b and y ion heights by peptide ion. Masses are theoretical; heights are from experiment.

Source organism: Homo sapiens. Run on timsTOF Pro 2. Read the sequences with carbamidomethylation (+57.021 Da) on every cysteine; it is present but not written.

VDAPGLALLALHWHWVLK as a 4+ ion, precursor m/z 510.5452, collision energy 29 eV
440.214 [564] b5+
503.275 [55] y7++
624.335 [319] b7+
651.877 [681] y10++
708.419 [497] y11++
743.938 [1000] y12++
1005.542 [190] y7+
1189.663 [362] y9+

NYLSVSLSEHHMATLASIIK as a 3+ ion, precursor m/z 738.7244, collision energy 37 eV
260.197 [177] y2+
278.114 [203] b2+
373.245 [145] y7++
373.281 [153] y3+
391.198 [179] b3+
460.313 [22] y4+
478.230 [120] b4+
531.350 [60] y5+
542.813 [193] y10++
577.298 [90] b5+
611.342 [157] y11++
644.434 [112] y6+
664.330 [163] b6+
675.864 [122] y12++
719.380 [412] y13++
745.482 [98] y7+
775.922 [422] y14++
777.414 [92] b7+
816.519 [169] y8+
819.438 [753] y15++
864.446 [118] b8+
868.972 [436] y16++
877.930 [36] b16++
912.488 [1000] y17++
921.446 [66] b17++
947.559 [78] y9+
969.030 [968] y18++
993.489 [100] b9+
1084.618 [94] y10+
1221.677 [66] y11+
1267.607 [88] b11+
1350.720 [82] y12+
1437.752 [84] y13+

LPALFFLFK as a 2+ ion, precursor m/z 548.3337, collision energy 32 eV
294.181 [567] y2+
395.265 [326] b4+
407.265 [773] y3+
542.334 [1000] b5+
554.334 [738] y4+
689.402 [695] b6+
701.402 [411] y5+
814.486 [858] y6+
885.523 [851] y7+
982.576 [454] y8+

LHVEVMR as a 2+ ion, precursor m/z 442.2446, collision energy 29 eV
251.150 [801] b2+
306.159 [301] y2+
350.219 [492] b3+
405.228 [237] y3+
479.261 [278] b4+
534.270 [436] y4+
578.330 [286] b5+
633.339 [1000] y5+
770.398 [165] y6+

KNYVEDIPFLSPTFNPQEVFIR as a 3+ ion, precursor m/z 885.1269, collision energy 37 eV
406.208 [184] b3+
431.719 [299] b7++
435.271 [167] y3+
444.751 [218] y7++
480.245 [305] b8++
501.772 [213] y8++
505.277 [259] b4+
534.340 [149] y4+
553.779 [368] b9++
575.306 [184] y9++
610.322 [250] b10++
634.320 [190] b5+
653.838 [313] b11++
663.382 [101] y5+
674.356 [1000] y11++
702.364 [454] b12++
717.872 [241] y12++
749.346 [75] b6+
752.888 [175] b13++
774.414 [155] y13++
791.441 [164] y6+
826.422 [233] b14++
847.949 [164] y14++
862.430 [638] b7+
883.443 [261] b15++
888.494 [437] y7+
896.475 [434] y15++
931.970 [161] b16++
959.483 [259] b8+
995.999 [126] b17++
1002.537 [328] y8+
1060.520 [221] b18++
1106.552 [514] b9+
1110.055 [247] b19++
1149.605 [290] y9+
1183.589 [66] b20++
1219.636 [241] b10+
1306.668 [172] b11+
1347.706 [26] y11+
1434.738 [155] y12+
1504.768 [218] b13+